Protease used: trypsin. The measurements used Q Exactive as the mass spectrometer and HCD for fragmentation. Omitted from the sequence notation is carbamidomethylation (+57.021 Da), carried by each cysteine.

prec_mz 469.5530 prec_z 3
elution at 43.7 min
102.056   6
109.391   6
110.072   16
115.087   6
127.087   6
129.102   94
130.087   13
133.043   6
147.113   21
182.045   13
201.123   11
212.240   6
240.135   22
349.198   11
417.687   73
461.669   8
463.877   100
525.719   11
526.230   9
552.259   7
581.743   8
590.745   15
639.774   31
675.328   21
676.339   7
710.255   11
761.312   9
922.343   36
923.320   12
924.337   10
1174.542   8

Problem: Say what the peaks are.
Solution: imm(E) = 102.056, y1-H2O = 129.102, y1-NH3 = 130.087, imm(C(cam)) = 133.043, y1 = 147.113, b6²⁺ = 349.198, y7²⁺ = 461.669, parent-NH3³⁺ = 463.877, y8²⁺ = 525.719, y10²⁺ = 639.774, y5 = 710.255, y7 = 922.343

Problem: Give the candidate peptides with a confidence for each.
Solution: KVEKPDNCCEK, 99%

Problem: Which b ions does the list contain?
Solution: b6.

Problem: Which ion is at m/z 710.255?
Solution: m/z 710.255 corresponds to y5, i.e. the last 5 residues (NCCEK), charge 1+.

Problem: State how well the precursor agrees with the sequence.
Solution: A theoretical m/z of 469.5516 puts the error at +3.0 ppm.